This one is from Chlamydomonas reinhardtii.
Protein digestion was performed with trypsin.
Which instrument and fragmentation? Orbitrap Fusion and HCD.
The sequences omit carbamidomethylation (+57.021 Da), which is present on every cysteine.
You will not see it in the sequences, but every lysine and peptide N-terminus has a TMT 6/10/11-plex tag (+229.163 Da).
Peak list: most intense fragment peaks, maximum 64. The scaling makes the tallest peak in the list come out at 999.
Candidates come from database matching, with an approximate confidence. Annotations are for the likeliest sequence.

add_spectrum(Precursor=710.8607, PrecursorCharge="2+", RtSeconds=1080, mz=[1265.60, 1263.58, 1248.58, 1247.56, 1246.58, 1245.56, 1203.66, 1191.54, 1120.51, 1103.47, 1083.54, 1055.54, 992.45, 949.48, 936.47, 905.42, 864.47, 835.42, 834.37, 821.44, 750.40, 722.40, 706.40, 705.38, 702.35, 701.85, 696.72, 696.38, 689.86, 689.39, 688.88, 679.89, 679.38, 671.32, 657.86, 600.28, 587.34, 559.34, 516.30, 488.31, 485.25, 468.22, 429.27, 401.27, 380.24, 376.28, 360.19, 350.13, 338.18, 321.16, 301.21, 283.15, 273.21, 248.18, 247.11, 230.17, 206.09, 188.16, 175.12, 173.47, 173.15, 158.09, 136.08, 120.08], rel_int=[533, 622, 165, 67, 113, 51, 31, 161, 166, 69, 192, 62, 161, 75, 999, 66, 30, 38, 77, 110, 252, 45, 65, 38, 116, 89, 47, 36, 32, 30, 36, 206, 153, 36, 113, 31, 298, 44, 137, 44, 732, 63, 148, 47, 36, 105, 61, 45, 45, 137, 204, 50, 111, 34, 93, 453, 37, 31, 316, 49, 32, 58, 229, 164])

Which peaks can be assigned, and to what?
y1 +R	175.12
y2 +Y	338.18
y3 +F	485.25
y4 +D	600.28
y5 +A	671.32
y6 +Y	834.37
y7 +A	905.42
y8 +S	992.45
y9 +Q	1120.51
b1 +A	301.21
b2 +Q	429.27
b3 +S	516.30
b4 +A	587.34
b5 +Y	750.40
b6 +A	821.44
b7 +D	936.47
b8 +F	1083.54
y1-NH3	158.09
y2-NH3	321.16
y3-NH3	468.22
a1	273.21
a2	401.27
a3	488.31
a4	559.34
a5	722.40
a8	1055.54
precursor-H2O^2	701.85
internal YAD	350.13
imm. F	120.08
imm. Y	136.08
whole tag	230.17
precursor-H2O^2 M+1	702.35

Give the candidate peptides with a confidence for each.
{"AQSAYADFYR": 0.99}

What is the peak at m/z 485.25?
Assignment for m/z 485.25: y3, i.e. the last 3 residues (FYR), charge 1+.